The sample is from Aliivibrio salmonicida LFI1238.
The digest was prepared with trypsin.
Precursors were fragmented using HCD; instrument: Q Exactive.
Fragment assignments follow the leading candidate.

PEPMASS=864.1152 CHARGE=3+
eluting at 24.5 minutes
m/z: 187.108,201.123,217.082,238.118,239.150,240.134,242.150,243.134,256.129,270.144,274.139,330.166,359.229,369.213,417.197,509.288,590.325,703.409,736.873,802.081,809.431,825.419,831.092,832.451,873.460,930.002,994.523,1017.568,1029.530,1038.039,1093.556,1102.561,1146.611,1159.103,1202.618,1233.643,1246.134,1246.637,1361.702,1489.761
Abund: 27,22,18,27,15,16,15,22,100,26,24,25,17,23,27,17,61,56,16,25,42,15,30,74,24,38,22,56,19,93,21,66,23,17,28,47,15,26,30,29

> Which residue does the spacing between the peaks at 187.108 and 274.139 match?
Subtraction gives 87.031, which matches the residue mass of serine (S) (87.032).

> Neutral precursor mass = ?
The m/z less the proton mass (1.00728), all multiplied by 3, is 2589.324 Da.

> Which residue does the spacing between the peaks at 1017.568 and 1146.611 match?
The two peaks differ by 129.043; this matches glutamate (E), residue mass 129.043.

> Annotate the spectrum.
590.325 y5, 703.409 y6, 832.451 y7, 1017.568 y9, 509.288 y9(2+), 1146.611 y10, 1233.643 y11, 1361.702 y12, 1489.761 y13, 809.431 y14(2+), 873.460 y15(2+), 930.002 y16(2+), 994.523 y17(2+), 1038.039 y18(2+), 1102.561 y19(2+), 1159.103 y20(2+), 1202.618 y21(2+), 802.081 y21(3+), 1246.134 y22(2+), 831.092 y22(3+), 187.108 b2, 274.139 b3, 736.873 y13-NH3(2+), 1029.530 y18-NH3(2+), 1093.556 y19-H2O(2+), 256.129 b3-H2O, 369.213 b4-H2O, 201.123 int. SL, 217.082 int. ES, 242.150 int. LQ, 243.134 int. LE, 330.166 int. SLE, 417.197 int. SSLE, 1246.637 y22(2+)+i

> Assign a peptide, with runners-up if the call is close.
VSSLESELQKQQSEGKEISQTVR
Estimated confidence: near certain, 99%